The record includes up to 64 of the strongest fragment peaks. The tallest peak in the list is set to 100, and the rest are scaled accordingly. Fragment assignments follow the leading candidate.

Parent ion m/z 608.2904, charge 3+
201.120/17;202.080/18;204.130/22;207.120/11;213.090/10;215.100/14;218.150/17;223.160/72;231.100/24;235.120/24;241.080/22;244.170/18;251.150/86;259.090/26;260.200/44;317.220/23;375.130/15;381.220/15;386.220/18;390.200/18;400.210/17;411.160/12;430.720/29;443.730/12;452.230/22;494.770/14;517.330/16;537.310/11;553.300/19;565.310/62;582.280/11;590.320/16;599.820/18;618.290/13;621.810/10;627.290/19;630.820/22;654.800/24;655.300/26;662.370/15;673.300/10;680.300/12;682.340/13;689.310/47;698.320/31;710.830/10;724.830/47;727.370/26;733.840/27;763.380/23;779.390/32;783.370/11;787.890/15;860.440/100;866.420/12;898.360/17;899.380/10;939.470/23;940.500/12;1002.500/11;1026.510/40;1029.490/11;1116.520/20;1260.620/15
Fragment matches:
201.120: y(2)-NH3
218.150: y(2)
231.100: a(2)
241.080: b(2)-H2O
259.090: b(2)
381.220: y(3)
390.200: y(7)(2+)
553.300: y(5)
618.290: y(11)-H2O(2+)
627.290: y(11)(2+)
682.340: y(6)
779.390: y(7)
866.420: y(8)
1029.490: y(9)
1116.520: y(10)
Candidate sequences:
1) EEIPTHSYSPETAYAK - 0.99
Modifications: none | Formula: C81H119N19O29 | Matched intensity: 19% | Precursor neutral mass: 1821.849 Da

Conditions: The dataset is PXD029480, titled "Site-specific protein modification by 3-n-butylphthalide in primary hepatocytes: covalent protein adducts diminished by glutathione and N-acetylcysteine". Source organism: Rattus norvegicus. Digest: trypsin. The experiment used Q Exactive HF-X as its mass spectrometer.